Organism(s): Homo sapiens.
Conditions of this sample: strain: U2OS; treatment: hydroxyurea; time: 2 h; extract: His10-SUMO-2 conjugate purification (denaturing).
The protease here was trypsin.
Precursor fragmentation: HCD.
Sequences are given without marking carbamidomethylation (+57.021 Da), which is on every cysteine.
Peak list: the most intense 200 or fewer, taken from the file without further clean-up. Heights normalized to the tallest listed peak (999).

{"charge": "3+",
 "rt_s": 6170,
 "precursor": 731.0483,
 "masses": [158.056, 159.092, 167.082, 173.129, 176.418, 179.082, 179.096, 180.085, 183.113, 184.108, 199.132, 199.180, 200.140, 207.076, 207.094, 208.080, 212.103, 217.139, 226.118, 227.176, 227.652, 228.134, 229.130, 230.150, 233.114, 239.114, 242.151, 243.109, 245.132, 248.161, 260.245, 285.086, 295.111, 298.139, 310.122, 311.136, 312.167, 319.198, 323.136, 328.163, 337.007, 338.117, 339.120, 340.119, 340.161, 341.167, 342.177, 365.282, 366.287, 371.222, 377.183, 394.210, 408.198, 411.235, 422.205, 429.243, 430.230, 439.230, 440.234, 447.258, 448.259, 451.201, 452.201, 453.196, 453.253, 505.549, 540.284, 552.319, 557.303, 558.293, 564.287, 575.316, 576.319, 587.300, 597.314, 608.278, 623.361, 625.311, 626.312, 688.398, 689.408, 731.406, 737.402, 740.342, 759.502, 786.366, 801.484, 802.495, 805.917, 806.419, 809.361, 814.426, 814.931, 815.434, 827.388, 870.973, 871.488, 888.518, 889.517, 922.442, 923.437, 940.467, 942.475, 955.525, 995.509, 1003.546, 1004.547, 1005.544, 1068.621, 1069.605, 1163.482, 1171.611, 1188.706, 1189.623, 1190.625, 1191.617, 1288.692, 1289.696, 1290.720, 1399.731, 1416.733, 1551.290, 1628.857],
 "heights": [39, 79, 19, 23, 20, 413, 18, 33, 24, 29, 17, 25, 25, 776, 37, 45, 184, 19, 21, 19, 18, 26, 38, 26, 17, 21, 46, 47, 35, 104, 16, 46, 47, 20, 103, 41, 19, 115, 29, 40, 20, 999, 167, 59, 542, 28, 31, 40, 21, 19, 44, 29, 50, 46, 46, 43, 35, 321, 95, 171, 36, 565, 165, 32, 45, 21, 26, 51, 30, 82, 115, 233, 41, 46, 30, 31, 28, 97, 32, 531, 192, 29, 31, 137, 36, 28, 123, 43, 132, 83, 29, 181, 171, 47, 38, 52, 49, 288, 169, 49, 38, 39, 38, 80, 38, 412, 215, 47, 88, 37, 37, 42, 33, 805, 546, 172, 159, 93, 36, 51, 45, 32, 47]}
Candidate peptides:
  (carb)-YMLLPNQVWDSIIQQATK, probability 99%
PTMs: carbamylation on the N-terminus; Formula: C99H155N25O29S; Monoisotopic mass: 2190.1143 Da; Mass error: +4.0 ppm; Explained intensity: 82%; Cleavages seen: 14 of 17; Protein: Exportin-1 (XPO1, O14980); Observed mass: 2190.123 Da
Fragment assignments: [(338.117, "b2"), (1189.623, "y10"), (207.076, "b1"), (451.201, "b3"), (1190.625, "y10 isotope"), (340.161, "int. PNQ"), (688.398, "y6"), (179.082, "a1"), (1003.546, "y9"), (439.230, "int. PNQV"), (888.518, "y8"), (575.316, "y5"), (1004.547, "y9 isotope"), (689.408, "y6 isotope"), (212.103, "int. PN"), (814.426, "y14^2+"), (447.258, "y4"), (814.931, "y14^2+ isotope"), (889.517, "y8 isotope"), (339.120, "b2 isotope"), (452.201, "b3 isotope"), (1288.692, "y11"), (740.342, "int. PNQVWD"), (805.917, "y14-NH3^2+"), (801.484, "y7"), (564.287, "b4"), (319.198, "y3"), (248.161, "y2"), (310.122, "a2"), (625.311, "int. PNQVW"), (440.234, "int. PNQV isotope"), (1289.696, "y11 isotope"), (806.419, "y14-NH3^2+ isotope"), (558.293, "y5-NH3"), (159.092, "imm W"), (870.973, "y15^2+"), (1399.731, "y12-NH3"), (871.488, "y8-NH3"), (1005.544, "y9 2nd isotope"), (815.434, "y14^2+ 2nd isotope"), (243.109, "int. NQ"), (242.151, "int. IQ"), (208.080, "b1 isotope"), (429.243, "y4-H2O"), (1171.611, "y10-H2O"), (576.319, "y5 isotope"), (328.163, "int. QQA"), (448.259, "y4 isotope"), (430.230, "y4-NH3"), (245.132, "int. ML"), (180.085, "a1 isotope"), (626.312, "int. PNQVW isotope"), (342.177, "int. NQV"), (557.303, "y5-H2O"), (184.108, "int. PN-CO"), (341.167, "int. PNQ isotope"), (228.134, "int. QV"), (230.150, "y2-H2O"), (199.180, "int. LL-CO"), (200.140, "int. QV-CO"), (227.176, "int. LL"), (217.139, "int. ML-CO")]